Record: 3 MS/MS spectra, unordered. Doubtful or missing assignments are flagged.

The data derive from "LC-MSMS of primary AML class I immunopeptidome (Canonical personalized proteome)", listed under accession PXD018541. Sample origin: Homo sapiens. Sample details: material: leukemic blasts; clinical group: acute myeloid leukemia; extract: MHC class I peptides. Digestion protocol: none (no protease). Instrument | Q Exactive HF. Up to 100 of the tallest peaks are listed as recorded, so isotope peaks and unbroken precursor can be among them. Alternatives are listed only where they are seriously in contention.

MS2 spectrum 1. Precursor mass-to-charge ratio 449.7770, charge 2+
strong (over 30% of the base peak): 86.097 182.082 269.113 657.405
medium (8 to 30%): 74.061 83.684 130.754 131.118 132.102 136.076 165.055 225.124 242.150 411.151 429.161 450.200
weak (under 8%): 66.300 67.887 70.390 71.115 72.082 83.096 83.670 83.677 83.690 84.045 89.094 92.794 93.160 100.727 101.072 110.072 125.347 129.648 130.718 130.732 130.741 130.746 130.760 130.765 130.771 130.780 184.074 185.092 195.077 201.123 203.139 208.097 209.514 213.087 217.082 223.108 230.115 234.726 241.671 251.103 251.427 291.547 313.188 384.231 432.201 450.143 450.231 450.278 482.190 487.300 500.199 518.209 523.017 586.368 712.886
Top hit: LQAVRQAL (confidence 80%)
Assigned peaks:
132.102,y1
203.139,y2
487.300,y4
586.368,y5
657.405,y6
242.150,b2
313.188,b3
384.231,b7²⁺
225.124,b2-NH3
72.082,imm. V
84.045,imm. Q-NH3
86.097,imm. L/I
101.072,imm. Q

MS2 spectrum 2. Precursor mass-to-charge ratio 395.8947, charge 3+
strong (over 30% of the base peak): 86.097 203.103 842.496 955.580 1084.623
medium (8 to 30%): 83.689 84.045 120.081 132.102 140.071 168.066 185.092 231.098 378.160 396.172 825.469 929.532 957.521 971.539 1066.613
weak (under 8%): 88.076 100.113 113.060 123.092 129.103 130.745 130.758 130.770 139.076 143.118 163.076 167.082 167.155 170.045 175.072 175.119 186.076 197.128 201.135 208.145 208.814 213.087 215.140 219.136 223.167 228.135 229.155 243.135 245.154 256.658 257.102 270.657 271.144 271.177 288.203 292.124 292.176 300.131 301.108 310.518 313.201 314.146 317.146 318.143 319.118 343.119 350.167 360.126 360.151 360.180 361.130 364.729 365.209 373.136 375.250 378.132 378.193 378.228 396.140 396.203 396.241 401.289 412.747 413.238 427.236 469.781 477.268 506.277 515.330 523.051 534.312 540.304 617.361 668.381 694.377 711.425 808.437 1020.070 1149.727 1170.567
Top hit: TEINGRNIRL (confidence 98%)
Theoretical neutral mass: 1184.6626 Da
From protein: Serine/arginine-rich splicing factor 6 (SRSF6, Q13247)
Order taken from the database: G5-R6
Assigned peaks:
132.102,y1
288.203,y2
401.289,y3
515.330,y4
364.729,y6²⁺
842.496,y7
955.580,y8
1084.623,y9
231.098,b2
271.177,y2-NH3
711.425,y6-NH3
825.469,y7-NH3
413.238,y7-NH3²⁺
469.781,y8-NH3²⁺
1066.613,y9-H2O
213.087,b2-H2O
203.103,a2
215.140,int(EI-CO)
228.135,int(IN)
243.135,int(EI)
84.045,imm. E-H2O
86.097,imm. L/I

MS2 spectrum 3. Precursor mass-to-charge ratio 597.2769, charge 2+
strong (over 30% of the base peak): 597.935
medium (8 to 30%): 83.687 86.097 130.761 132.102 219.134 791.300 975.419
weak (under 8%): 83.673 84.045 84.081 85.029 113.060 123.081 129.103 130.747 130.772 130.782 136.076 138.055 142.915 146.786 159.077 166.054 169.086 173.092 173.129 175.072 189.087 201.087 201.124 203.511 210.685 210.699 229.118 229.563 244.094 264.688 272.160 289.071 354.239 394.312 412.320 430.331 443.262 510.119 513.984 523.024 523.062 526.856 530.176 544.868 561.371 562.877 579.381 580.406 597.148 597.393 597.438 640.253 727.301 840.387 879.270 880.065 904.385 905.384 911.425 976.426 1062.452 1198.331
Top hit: NEM[Oxidation]REDIASL (confidence 90%)
Theoretical neutral mass: 1192.5394 Da
Order taken from the database: N1-E2, M3-D6
Assigned peaks:
132.102,y1
219.134,y2
244.094,b2
791.300,b6
904.385,b7
975.419,b8
1062.452,b9
201.124,y2-H2O
272.160,y3-H2O
727.301,b6-CH4SO
840.387,b7-CH4SO
911.425,b8-CH4SO
84.045,imm. E-H2O
86.097,imm. L/I
905.384,b7 13C
976.426,b8 13C